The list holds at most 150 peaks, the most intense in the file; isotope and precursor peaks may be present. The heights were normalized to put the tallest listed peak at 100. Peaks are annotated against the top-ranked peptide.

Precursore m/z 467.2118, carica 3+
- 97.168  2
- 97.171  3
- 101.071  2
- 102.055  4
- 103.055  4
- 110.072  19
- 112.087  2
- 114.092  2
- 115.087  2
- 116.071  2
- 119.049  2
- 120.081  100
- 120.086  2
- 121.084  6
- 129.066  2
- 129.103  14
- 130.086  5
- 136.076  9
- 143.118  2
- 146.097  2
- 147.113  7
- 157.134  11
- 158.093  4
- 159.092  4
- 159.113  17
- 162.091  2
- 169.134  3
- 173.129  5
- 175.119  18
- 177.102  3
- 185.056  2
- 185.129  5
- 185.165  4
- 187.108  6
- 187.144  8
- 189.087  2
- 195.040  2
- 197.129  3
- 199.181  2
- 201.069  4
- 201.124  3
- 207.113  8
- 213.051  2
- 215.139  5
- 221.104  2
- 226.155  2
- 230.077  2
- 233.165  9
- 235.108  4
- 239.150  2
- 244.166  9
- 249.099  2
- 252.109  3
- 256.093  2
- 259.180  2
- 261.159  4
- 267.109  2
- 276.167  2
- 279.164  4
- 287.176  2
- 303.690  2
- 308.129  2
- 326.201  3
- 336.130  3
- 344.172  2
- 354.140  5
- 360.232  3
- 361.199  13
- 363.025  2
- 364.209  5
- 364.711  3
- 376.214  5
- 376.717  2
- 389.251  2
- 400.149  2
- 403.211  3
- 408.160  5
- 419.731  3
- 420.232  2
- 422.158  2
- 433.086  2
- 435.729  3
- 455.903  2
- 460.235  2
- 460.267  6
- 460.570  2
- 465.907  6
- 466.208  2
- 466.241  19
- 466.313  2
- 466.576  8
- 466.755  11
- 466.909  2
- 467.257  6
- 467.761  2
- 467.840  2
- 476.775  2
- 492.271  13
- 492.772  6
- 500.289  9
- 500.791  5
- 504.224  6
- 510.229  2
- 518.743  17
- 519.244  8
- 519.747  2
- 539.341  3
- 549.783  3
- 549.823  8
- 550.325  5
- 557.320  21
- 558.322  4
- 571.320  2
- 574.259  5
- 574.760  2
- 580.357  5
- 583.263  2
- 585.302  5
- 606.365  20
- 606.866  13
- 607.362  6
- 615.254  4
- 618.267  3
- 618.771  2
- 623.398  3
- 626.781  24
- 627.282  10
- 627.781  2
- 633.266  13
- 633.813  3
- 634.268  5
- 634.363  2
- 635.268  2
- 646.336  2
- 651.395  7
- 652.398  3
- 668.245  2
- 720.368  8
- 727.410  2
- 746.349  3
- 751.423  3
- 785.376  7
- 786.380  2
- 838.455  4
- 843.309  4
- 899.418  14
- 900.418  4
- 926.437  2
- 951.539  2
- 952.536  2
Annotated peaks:
175.119,y1+
361.199,y2+
460.267,y3+
557.320,y4+
279.164,y4++
785.376,y5+
899.418,y6+
518.743,y7++
583.263,y8++
626.781,y9++
235.108,b2+
615.254,b5+
308.129,b5++
843.309,b6+
422.158,b6++
158.093,y1-NH3+
344.172,y2-NH3+
510.229,y7-NH3++
574.259,y8-H2O++
618.267,y9-NH3++
207.113,a2+
169.134,PV-CO internal
197.129,PV internal
249.099,EH-H2O internal
252.109,HN internal
267.109,EH internal
336.130,SEH-H2O internal
354.140,SEH internal
102.055,imm E
110.072,imm H
112.087,imm R-NH3
120.081,imm F
159.092,imm W
121.084,imm F isotope
519.244,y7++ isotope
519.747,y7++ 2nd isotope
558.322,y4+ isotope
574.760,y8-H2O++ isotope
618.771,y9-NH3++ isotope
627.282,y9++ isotope
627.781,y9++ 2nd isotope
786.380,y5+ isotope
900.418,y6+ isotope
Sequence: FSEHNC(+125.05)PVWR (firm)
Mods: N-ethylmaleimide on C6
Elemental formula: C63H86N18O17S
Monoisotopic mass: 1398.6139 Da
Precursor error: -0.2 ppm
Bond coverage: 9 of 9
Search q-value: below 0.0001
Organism: Drosophila melanogaster
Neutral mass: 1398.614 Da

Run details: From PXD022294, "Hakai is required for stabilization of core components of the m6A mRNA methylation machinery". The specimen is from Drosophila melanogaster. Sample conditions: strain: S2R+; material: cells; genotype: control knockdown (lacZ dsRNA). Protease for the digest: trypsin. The fragmentation method was HCD, and the measurements were made on Q Exactive Plus.